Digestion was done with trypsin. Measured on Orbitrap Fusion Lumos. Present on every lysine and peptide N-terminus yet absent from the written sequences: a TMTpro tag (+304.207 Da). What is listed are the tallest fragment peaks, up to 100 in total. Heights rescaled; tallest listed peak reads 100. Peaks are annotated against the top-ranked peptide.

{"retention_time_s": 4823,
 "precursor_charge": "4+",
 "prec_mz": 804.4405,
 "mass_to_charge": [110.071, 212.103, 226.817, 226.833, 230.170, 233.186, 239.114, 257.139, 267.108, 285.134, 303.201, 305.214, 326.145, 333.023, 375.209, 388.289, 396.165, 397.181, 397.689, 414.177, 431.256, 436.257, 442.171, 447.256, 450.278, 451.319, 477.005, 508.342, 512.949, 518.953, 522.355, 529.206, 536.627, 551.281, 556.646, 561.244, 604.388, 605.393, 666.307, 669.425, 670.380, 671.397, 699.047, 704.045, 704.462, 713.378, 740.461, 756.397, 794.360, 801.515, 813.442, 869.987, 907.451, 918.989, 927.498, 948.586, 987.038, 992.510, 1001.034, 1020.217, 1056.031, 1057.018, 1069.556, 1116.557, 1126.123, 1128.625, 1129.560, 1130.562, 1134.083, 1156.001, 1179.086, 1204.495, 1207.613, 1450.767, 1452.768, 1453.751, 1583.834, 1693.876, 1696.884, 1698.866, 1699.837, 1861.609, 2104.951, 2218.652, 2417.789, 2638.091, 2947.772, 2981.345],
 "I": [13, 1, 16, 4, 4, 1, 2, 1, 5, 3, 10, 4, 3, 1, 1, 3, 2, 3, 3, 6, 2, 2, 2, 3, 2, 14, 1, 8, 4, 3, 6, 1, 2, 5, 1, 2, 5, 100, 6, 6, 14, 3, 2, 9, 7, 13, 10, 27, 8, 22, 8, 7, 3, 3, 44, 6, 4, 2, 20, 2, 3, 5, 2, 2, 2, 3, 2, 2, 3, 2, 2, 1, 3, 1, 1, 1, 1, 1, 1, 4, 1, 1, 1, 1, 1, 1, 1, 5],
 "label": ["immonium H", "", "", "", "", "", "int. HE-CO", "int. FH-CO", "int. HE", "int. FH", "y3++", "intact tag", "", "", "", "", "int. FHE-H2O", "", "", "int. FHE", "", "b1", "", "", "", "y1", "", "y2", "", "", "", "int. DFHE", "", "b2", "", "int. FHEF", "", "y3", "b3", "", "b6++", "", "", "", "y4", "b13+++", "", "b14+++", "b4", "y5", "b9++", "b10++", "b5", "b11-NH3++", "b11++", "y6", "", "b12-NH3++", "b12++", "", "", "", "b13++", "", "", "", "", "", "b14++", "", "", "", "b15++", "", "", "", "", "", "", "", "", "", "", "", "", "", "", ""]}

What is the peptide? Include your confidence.
MDDQLKQSALDFHEFPVPGK
Chance of being right: 99%
Competing matches: none found

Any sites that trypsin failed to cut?
1, on the C-terminal side of K6.

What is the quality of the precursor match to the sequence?
By calculation the m/z is 804.4401, which means an error of +0.5 ppm.

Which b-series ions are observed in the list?
b1, b2, b3, b4, b5, b6, b9, b10, b11, b12, b13, b14 and b15.